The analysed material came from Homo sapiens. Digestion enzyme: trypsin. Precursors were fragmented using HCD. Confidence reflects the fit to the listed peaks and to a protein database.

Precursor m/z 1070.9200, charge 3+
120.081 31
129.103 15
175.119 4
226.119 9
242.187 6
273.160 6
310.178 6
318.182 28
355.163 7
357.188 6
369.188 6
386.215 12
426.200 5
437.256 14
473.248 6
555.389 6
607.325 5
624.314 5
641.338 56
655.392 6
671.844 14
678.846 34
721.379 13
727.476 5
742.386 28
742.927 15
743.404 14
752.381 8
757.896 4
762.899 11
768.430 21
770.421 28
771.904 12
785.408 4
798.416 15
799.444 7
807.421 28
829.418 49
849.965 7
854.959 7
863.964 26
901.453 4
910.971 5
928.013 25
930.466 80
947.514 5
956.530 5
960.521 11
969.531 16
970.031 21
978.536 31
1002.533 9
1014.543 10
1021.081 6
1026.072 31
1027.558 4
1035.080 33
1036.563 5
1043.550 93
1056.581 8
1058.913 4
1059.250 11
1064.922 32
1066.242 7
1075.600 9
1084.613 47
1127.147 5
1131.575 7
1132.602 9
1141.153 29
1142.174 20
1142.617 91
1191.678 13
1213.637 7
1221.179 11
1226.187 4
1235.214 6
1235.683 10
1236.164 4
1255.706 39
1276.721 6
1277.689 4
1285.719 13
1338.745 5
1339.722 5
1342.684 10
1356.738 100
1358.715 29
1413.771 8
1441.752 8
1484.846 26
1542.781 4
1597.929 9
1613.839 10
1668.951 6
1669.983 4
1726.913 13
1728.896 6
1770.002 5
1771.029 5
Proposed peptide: EARGKIDMLQAEVTALKTLVITSTPASPNR (98%)
Modified residues: none; Explained intensity: 61%; Bonds covered: 22 of 29; Protein: Guanine nucleotide exchange factor for Rab-3A (RAB3IL1, Q8TBN0); Location: 142-171; Taxon: Homo sapiens; Order taken from the database: E1-R3, G4-I6, Q10-A11, P25-A26, P28-N29
Fragment ions: 175.119 is y1+, 242.187 is int KI, 357.188 is b3+, 369.188 is y3-NH3+, 386.215 is y3+, 473.248 is y4+, 607.325 is b11++, 624.314 is y6-NH3+, 641.338 is y6+, 655.392 is b6+, 671.844 is b12++, 721.379 is b13++, 742.386 is y7+, 742.927 is y14++, 762.899 is b14-H2O++, 770.421 is b7+, 771.904 is b14++, 798.416 is b15-H2O++, 807.421 is b15++, 829.418 is y8+, 854.959 is b16-H2O++, 863.964 is b16++, 901.453 is b8+, 928.013 is b17++, 930.466 is y9+, 969.531 is b18-H2O++, 970.031 is b18-NH3++, 978.536 is b18++, 1014.543 is b9+, 1026.072 is b19-H2O++, 1035.080 is b19++, 1043.550 is y10+, 1064.922 is precursor-H2O+++, 1075.600 is b20-H2O++, 1084.613 is b20++, 1141.153 is b21++, 1191.678 is b22++, 1213.637 is b11+, 1221.179 is y23++, 1226.187 is b23-H2O++, 1255.706 is y12+, 1276.721 is b24-H2O++, 1285.719 is b24++, 1338.745 is y13-H2O+, 1339.722 is y13-NH3+, 1342.684 is b12+, 1441.752 is b13+, 1484.846 is y14+, 1597.929 is y15+, 1613.839 is b15+, 1726.913 is b16+, 1770.002 is y17+